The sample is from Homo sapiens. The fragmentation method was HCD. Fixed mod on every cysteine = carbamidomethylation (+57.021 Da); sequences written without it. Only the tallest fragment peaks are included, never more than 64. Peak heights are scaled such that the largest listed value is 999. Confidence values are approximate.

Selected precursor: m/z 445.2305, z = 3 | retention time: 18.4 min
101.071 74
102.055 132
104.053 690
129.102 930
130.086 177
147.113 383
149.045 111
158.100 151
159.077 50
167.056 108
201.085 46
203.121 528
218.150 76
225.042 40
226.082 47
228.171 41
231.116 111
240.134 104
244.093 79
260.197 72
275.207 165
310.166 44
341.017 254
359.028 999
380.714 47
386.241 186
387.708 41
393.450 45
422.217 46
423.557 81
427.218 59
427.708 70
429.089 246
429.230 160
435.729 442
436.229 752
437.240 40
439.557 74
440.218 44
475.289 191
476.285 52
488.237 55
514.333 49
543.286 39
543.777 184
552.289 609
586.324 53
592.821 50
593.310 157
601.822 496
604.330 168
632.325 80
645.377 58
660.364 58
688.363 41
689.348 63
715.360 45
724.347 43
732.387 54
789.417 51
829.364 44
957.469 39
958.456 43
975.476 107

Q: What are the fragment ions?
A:
| m/z | ion |
|---|---|
| 147.11 | y1 +K |
| 275.21 | y2 +K |
| 475.29 | y4 +AE |
| 604.33 | y5 +E |
| 732.39 | y6 +Q |
| 975.48 | y8 +DQ |
| 488.24 | y8²⁺ |
| 552.29 | y9²⁺ +K |
| 601.82 | y10²⁺ +V |
| 231.12 | b2 +MV |
| 129.10 | y1-H2O |
| 130.09 | y1-NH3 |
| 386.24 | y3-H2O |
| 586.32 | y5-H2O |
| 715.36 | y6-NH3 |
| 422.22 | y7-NH3²⁺ |
| 957.47 | y8-H2O |
| 958.46 | y8-NH3 |
| 543.29 | y9-H2O²⁺ |
| 543.78 | y9-NH3²⁺ |
| 592.82 | y10-H2O²⁺ |
| 593.31 | y10-NH3²⁺ |
| 203.12 | a2 |
| 439.56 | precursor-NH3³⁺ |
| 201.09 | int. EA |
| 228.17 | int. VK |
| 244.09 | int. DQ |
| 101.07 | imm(Q) |
| 102.06 | imm(E) |
| 104.05 | imm(M) |

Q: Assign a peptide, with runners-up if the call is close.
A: MVKDQQEAEKK
Estimated probability: 0.99